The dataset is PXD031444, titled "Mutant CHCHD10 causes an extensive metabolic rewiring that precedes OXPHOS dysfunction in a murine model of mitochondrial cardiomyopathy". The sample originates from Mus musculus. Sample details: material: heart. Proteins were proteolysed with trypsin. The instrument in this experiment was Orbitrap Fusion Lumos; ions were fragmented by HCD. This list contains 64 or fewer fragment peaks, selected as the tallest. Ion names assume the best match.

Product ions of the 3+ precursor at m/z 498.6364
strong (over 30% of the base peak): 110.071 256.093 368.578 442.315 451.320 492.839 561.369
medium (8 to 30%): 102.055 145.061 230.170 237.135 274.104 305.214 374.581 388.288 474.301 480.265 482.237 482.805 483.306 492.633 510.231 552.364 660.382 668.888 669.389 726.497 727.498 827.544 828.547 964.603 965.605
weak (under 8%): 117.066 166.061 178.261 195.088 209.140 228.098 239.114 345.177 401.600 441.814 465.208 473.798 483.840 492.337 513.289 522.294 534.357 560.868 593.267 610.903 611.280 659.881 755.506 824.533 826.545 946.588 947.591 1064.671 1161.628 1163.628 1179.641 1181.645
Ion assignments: y1 451.320 | y2²⁺ 442.315 | y3²⁺ 492.839 | y4²⁺ 561.369 | y5²⁺ 610.903 | b2 145.061 | b3 274.104 | b5 510.231 | b6 611.280 | b7²⁺ 522.294 | y4-H2O²⁺ 552.364 | b3-H2O 256.093 | b6-H2O 593.267 | b7-H2O²⁺ 513.289 | a2 117.066 | a5 482.237 | precursor-H2O³⁺ 492.633 | internal VH-CO 209.140 | internal VH 237.135 | internal HT 239.114 | internal TK[TMTpro] 534.357 | imm(E) 102.055 | imm(H) 110.071 | cleaved tag 305.214
Possible sequences: {"GSEVHTK[TMTpro]K[TMTpro]": 0.99}
Theoretical neutral mass: 1492.8859 Da
Precursor mass error: +1.0 ppm
Intensity explained: 56%
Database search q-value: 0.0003
From protein: Desmin (Des, P31001)
Residues: 436-443
Taxon: Mus musculus
Neutral mass: 1492.887 Da
Order taken from the database: G1-S2